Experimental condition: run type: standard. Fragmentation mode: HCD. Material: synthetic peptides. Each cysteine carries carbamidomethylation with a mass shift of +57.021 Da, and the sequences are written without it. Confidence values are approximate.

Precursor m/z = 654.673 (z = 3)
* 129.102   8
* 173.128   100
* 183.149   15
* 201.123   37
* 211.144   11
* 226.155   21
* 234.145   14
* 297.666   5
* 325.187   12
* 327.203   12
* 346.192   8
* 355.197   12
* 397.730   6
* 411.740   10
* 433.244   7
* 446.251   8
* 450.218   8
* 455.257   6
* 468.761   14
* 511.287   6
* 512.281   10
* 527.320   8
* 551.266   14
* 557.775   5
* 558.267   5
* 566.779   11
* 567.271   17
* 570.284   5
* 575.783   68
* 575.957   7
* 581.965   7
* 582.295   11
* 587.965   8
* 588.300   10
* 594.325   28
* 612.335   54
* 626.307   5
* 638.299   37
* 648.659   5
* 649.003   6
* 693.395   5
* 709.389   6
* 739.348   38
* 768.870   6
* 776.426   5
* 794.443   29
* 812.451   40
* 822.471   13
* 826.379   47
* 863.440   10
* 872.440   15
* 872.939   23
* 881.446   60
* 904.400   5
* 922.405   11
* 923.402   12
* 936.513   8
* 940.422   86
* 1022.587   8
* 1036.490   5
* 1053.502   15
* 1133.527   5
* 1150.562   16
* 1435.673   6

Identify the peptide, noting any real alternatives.
1) SLPKTPSTPLNSTSTSESK (prob. 99%)

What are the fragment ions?
y2 (234.145), y4 (450.218), y5 (551.266), y6 (638.299), y7 (739.348), y8 (826.379), y9 (940.422), y10 (1053.502), y11 (1150.562), y11++ (575.783), y12++ (626.307), y15++ (768.870), y17++ (881.446), y17+++ (587.965), b2 (201.123), b5 (527.320), b8 (812.451), b9++ (455.257), b10 (1022.587), b12++ (612.335), y1-H2O (129.102), y9-H2O (922.405), y9-NH3 (923.402), y11-NH3 (1133.527), y11-H2O++ (566.779), y11-NH3++ (567.271), y17-H2O++ (872.440), y17-NH3++ (872.939), b7-H2O (693.395), b8-H2O (794.443), b9-H2O++ (446.251), a2 (173.128), parent-NH3+++ (649.003), internal LP-CO (183.149), internal LP (211.144), internal PK (226.155), internal PLN (325.187), internal PKT (327.203), internal PKTPS (511.287), y17+++ isotope (588.300)